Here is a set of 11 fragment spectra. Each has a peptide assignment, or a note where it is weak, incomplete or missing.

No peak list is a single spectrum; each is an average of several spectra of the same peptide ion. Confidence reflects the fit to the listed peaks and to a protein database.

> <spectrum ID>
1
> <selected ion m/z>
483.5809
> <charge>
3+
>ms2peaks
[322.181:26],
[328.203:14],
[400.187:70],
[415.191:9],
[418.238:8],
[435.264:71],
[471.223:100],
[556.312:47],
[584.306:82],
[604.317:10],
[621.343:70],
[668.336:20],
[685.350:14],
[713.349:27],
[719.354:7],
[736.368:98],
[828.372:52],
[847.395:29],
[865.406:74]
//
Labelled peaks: y2 +FR (322.18), y3 +L (435.26), y4 +W (621.34), y5 +D (736.37), y6 +E (865.41), b4 (400.19), b5 +A (471.22), b6 +L (584.31), b7 +E (713.35), b8 +D (828.37), y3-NH3 (418.24), y4-NH3 (604.32), y6-H2O (847.40), a6 (556.31), a7 (685.35), internal DWL (415.19)
Proposed peptides:
1. RGADALEDWLFR (confidence 99%)
Chemical formula: C65H97N19O19
Stretches of unproven order: R1-D4, F11-R12

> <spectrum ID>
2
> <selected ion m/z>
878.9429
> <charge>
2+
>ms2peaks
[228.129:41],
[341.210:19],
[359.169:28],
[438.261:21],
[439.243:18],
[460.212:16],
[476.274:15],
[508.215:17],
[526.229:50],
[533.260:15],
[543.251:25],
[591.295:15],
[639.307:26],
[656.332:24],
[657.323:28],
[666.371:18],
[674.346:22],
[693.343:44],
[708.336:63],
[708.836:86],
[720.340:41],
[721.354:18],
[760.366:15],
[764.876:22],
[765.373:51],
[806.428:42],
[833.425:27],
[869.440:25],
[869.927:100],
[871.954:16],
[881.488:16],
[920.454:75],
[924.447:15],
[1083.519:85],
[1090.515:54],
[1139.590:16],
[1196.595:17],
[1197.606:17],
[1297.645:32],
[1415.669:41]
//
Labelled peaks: y4 (476.27), y5 +D (591.30), y6 +E (720.34), y7 +L (833.43), y8 +S (920.45), y9 +Y (1083.52), y10 +L (1196.60), y11 +T (1297.65), y13^2+ +MT (765.37), b2 +QV (228.13), b3 +M (359.17), b4 +T (460.21), b6 +TL (674.35), b8 +YS (924.45), y9-H2O^2+ (533.26), b5-H2O (543.25), b6-H2O (656.33), b6-NH3 (657.32), precursor-H2O^2+ (869.93), y6 M+1 (721.35), y10 M+1 (1197.61)
Proposed peptides:
1. QVMTTLYSLEDTISR (confidence 99%)
Chemical formula: C75H125N19O27S
Stretches of unproven order: Q1-V2, T12-R15

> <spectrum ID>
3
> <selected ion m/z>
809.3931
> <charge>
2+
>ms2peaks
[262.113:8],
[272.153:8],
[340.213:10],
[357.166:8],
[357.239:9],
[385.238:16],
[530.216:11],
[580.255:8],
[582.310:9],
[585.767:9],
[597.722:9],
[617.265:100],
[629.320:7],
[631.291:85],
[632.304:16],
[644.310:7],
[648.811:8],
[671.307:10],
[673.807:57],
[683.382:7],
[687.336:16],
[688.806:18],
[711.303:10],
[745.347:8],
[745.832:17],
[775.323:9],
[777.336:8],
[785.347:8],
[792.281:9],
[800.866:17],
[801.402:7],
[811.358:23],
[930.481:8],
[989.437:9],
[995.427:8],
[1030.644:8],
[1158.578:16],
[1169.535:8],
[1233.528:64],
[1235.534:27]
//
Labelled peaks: y8 (989.44), y10 +PM(ox) (1233.53), y10^2+ (617.27), y11^2+ +L (673.81), b3 +SAI (272.15), b4 +L (385.24), b6 +PM(ox) (629.32), y4-H2O (530.22), y10-CH4SO (1169.54), a4 (357.24), precursor-NH3^2+ (800.87)
Proposed peptides:
1. SAILPM(ox)LQAEEDER (confidence 60%)

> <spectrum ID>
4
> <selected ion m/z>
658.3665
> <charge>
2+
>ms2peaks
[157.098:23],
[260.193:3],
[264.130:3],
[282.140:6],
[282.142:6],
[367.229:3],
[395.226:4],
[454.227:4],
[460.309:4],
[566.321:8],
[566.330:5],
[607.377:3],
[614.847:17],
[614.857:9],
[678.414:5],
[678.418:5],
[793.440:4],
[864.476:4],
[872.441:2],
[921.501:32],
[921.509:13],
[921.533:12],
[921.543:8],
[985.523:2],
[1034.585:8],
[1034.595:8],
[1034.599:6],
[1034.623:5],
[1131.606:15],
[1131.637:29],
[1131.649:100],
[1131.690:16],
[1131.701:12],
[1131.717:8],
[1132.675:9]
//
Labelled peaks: y2 +LK (260.19), y4 +SL (460.31), y5 +F (607.38), y6 +A (678.42), y7 +D (793.44), y8 +A (864.48), y9 +G (921.50), y10 +L (1034.59), y11 +P (1131.64), y11^2+ (566.32), y12^2+ +P (614.85), b3 +SPP (282.14), b4 +L (395.23), b3-H2O (264.13), a2 (157.10), a4 (367.23), internal PLGAD (454.23)
Proposed peptides:
1. SPPLGADAFSLLK (confidence 99%)
Chemical formula: C61H98N14O18
Stretches of unproven order: S10-L11, L12-K13

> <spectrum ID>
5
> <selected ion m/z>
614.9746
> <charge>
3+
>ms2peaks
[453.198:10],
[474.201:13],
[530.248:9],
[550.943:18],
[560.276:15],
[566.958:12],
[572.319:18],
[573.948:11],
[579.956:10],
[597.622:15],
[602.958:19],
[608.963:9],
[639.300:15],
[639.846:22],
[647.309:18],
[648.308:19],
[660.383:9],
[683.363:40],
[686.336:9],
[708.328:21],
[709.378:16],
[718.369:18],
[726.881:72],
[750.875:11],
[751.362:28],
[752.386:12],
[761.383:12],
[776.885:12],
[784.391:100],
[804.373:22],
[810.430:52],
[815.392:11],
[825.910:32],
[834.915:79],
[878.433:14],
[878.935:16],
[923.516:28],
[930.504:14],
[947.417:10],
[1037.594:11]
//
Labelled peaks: y4 (572.32), y5 +H (709.38), y6 +T (810.43), y7 +I (923.52), y10^2+ +NQL (639.85), y11^2+ +S (683.36), y12^2+ +S (726.88), y13^2+ +D (784.39), y15^2+ +ST (878.43), y12-NH3^2+ (718.37), precursor-H2O^3+ (608.96), y15^2+ M+1 (878.94)
Proposed peptides:
1. SSTDSSNQLITHFLHR (confidence 99%)
Chemical formula: C78H123N25O27
Stretches of unproven order: S2-T3, N7-L9, F13-R16

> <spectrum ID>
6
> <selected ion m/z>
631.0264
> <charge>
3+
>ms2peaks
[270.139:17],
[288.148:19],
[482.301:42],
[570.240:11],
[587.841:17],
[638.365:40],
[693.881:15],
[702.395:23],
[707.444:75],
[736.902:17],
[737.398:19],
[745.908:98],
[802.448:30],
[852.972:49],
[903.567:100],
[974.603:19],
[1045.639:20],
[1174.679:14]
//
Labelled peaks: y4 (482.30), y6 +PK (707.44), y8 +PV (903.57), y9 +A (974.60), y10 +A (1045.64), y11 +E (1174.68), y11^2+ (587.84), y12^2+ +T (638.37), y13^2+ +Q (702.40), y14^2+ +S (745.91), y16^2+ +TL (852.97), b3 +SVT (288.15), y13-NH3^2+ (693.88), y14-H2O^2+ (736.90), y14-NH3^2+ (737.40), b3-H2O (270.14)
Proposed peptides:
1. SVTLSQTEAAPVPKPPLR (confidence 99%)
Chemical formula: C84H143N23O26
Stretches of unproven order: S1-V2, P11-V12, P13-K14, P15-R18

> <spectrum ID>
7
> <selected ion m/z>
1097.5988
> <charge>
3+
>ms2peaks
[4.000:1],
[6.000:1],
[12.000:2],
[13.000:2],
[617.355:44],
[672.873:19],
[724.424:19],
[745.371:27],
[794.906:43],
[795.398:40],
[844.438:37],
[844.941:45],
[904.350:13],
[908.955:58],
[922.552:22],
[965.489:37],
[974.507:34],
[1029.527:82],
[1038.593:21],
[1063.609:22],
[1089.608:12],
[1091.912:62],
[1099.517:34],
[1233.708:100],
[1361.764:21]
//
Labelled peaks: y6 (724.42), y8 +VV (922.55), y11 +PVD (1233.71), y11^2+ (617.36), y12 +Q (1361.76), y20^2+ (1063.61), b15^2+ (745.37), b16^2+ +V (794.91), b17^2+ +V (844.44), b18^2+ +E (908.96), b19^2+ +L (965.49), b20^2+ +Q (1029.53), y12-NH3^2+ (672.87), precursor-NH3^3+ (1091.91), b16^2+ M+1 (795.40), b17^2+ M+1 (844.94)
Proposed peptides:
1. QMELGLGIHGEPGVAVVELQPVDVVVEHVLK (confidence 90%)
Chemical formula: C148H244N38O44S
Stretches of unproven order: Q1-E11, P12-A15, P21-D23, V26-K31

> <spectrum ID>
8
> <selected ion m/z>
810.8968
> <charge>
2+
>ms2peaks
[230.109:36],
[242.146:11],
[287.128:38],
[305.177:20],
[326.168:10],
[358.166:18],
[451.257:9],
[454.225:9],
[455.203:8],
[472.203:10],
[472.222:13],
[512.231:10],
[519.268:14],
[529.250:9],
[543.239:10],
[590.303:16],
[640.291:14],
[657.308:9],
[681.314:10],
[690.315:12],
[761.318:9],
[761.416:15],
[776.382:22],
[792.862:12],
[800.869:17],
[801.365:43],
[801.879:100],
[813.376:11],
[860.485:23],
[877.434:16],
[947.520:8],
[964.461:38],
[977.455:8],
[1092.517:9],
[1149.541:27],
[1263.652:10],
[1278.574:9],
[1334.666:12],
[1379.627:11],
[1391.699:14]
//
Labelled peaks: y3 +SAK (305.18), y5 +DV (519.27), y6 +A (590.30), y7 +W (776.38), y8 +T (877.43), y9 +S (964.46), y10 +Q (1092.52), y11 +G (1149.54), y12 +E (1278.57), y13 +T (1379.63), y13^2+ (690.32), b2 +QL (242.15), b5 +TEG (529.25), b6 +Q (657.31), y13-H2O^2+ (681.31), b3-NH3 (326.17), b4-H2O (454.23), b4-NH3 (455.20), b5-NH3 (512.23), b6-NH3 (640.29), precursor-H2O^2+ (801.88)
Proposed peptides:
1. QLTEGQSTWADVSAK (confidence 99%)
Chemical formula: C69H109N19O26
Stretches of unproven order: Q1-L2, D11-V12, S13-K15

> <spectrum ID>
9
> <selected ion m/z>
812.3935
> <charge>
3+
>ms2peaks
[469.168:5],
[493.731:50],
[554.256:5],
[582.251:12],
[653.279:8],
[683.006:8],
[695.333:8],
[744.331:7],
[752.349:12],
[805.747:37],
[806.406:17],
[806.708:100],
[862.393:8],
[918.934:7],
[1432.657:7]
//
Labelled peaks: y5 (653.28), y6 +V (752.35), y8^2+ +PH (493.73), y13^2+ (744.33), y15^2+ +VH (862.39), y16^2+ +L (918.93), y18^3+ +PL (683.01), b4-NH3 (469.17), b5-NH3 (582.25), b6-NH3 (695.33), b13-NH3 (1432.66), precursor-NH3^3+ (806.71)
Proposed peptides:
1. QEMPLLVHGEVTDPHVDTFDR (confidence 90%)
Chemical formula: C106H163N29O35S
Stretches of unproven order: Q1-M3, P4-L5, V7-H8, G9-D13, P14-H15, D17-R21

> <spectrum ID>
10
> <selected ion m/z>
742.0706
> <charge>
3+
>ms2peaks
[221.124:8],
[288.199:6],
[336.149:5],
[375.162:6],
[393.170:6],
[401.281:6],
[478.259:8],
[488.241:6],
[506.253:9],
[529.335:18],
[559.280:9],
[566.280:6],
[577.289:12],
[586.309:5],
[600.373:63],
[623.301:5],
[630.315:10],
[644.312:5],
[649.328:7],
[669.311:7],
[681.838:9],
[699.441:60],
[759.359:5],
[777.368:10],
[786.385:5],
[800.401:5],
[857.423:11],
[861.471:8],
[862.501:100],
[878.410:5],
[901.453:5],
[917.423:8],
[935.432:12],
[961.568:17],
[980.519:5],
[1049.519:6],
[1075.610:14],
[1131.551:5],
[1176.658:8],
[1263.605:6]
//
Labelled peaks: y2 +LR (288.20), y3 +L (401.28), y4 +Q (529.34), y5 +A (600.37), y6 +V (699.44), y7 +Y (862.50), y8 +V (961.57), y9 +N (1075.61), y10 +T (1176.66), b3 +TFS (336.15), b4 +G (393.17), b5 +I (506.25), b6 +A (577.29), b8 +AE (777.37), b9 +T (878.41), b10 +G (935.43), b13 +LTN (1263.61), b4-H2O (375.16), b5-H2O (488.24), b6-H2O (559.28), b7-H2O (630.32), b8-H2O (759.36), b10-H2O (917.42), b12-H2O (1131.55), a2 (221.12), a5 (478.26)
Proposed peptides:
1. TFSGIAAETGLTNVYVAQLLR (confidence 99%)
Chemical formula: C100H162N26O31
Stretches of unproven order: T1-S3, A7-E8, L20-R21

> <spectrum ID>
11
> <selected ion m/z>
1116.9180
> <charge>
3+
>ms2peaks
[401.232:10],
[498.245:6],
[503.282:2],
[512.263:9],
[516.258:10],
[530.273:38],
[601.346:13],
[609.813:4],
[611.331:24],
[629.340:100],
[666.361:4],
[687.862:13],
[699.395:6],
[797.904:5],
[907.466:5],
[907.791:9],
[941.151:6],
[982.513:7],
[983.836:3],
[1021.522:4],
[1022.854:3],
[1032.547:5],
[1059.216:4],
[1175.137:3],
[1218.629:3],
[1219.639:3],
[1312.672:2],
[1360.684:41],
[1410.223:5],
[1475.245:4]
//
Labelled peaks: y7 (699.40), y12 (1218.63), y12^2+ (609.81), y13^2+ +L (666.36), y19^2+ (982.51), y26^2+ (1360.68), y27^2+ +V (1410.22), b4 (401.23), b5 +E (530.27), b6 +V (629.34), b5-H2O (512.26), b6-H2O (611.33), a6 (601.35), y12 M+1 (1219.64)
Proposed peptides:
1. SSLIEVPC(cam)DTLAVGDYVVVLPGDHIPADGIVK (confidence 60%)

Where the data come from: The sample analysed here came from Zea mays. Peptide fragmentation: CID.